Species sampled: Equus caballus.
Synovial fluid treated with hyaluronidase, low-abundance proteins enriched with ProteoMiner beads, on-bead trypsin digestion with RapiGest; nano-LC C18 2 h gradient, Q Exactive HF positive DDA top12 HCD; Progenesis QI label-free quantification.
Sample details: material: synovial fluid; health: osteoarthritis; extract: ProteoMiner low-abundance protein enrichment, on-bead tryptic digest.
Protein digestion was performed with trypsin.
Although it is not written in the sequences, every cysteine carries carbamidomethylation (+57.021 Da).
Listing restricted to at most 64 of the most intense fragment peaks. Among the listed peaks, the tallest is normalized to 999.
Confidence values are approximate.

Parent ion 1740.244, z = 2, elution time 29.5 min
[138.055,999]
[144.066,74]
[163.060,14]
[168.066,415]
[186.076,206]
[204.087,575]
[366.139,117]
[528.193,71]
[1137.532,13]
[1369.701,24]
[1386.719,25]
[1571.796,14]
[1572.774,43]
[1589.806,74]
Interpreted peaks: no ion series assigned
Putative peptide: unidentified
Observed mass: 3478.473 Da